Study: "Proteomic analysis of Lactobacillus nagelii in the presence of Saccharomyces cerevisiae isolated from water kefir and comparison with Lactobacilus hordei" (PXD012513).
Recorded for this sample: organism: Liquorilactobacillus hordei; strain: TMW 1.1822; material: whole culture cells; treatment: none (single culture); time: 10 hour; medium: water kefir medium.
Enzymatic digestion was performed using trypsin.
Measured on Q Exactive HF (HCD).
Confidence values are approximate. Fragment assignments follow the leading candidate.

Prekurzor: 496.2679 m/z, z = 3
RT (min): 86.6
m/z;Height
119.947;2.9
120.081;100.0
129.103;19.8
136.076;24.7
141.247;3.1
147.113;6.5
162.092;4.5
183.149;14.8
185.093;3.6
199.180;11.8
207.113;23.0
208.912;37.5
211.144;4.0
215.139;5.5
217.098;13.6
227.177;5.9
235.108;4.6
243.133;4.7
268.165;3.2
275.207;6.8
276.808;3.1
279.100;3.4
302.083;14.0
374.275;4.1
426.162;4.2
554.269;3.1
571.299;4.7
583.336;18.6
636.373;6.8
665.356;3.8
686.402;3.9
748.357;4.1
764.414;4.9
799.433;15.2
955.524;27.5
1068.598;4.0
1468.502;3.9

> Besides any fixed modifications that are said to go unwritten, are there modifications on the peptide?
Modifications to report: none.

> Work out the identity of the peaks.
y1 +K 147.113
y2 +K 275.207
y3 +V 374.275
y5 +DF 636.373
y6 +Y 799.433
y8 +GV 955.524
y9 +L 1068.598
y10^2+ +P 583.336
b2 +FS 235.108
y1-H2O 129.103
b2-H2O 217.098
b6-H2O 571.299
a2 207.113
int(PL-CO) 183.149
int(SP) 185.093
int(PL) 211.144
int(PLG) 268.165
int(YD) 279.100
immonium F 120.081
immonium Y 136.076

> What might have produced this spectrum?
FSSPLGVYDFVKK [almost certain]

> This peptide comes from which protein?
Histidinol dehydrogenase (hisD, A0A3Q8D0T6, Liquorilactobacillus nagelii), residues 373 to 385 (shared; other genes: 1).